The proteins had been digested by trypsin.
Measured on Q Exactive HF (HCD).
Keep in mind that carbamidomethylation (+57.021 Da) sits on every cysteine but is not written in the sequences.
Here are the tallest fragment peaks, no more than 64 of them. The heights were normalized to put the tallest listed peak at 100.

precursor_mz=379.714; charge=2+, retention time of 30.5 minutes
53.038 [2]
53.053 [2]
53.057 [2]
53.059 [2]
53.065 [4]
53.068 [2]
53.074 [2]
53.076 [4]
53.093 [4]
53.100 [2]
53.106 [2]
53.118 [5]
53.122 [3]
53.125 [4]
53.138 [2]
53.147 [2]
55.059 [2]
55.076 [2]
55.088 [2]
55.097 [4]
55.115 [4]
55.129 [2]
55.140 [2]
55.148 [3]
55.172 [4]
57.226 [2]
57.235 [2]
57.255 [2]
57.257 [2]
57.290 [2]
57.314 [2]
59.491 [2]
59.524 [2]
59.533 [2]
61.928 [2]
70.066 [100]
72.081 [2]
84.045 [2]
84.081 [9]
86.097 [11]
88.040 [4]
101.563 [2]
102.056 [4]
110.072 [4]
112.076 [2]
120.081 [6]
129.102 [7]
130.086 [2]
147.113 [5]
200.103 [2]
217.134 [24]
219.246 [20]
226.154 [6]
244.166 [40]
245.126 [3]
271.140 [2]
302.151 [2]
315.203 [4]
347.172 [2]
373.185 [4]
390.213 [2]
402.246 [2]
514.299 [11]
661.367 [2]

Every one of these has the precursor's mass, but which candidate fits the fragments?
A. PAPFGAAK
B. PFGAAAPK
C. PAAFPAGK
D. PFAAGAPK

Candidate B.

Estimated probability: 0.99
Labelled peaks: y1 = 147.113; y2 = 244.166; y3 = 315.203; y6 = 514.299; y7 = 661.367; b2 = 245.126; b3 = 302.151; b4 = 373.185; y1-H2O = 129.102; y1-NH3 = 130.086; y2-H2O = 226.154; a2 = 217.134; internal GAA = 200.103; internal GAAA = 271.140; internal FGAA = 347.172; Imm-P = 70.066; Imm-K-NH3 = 84.081; Imm-F = 120.081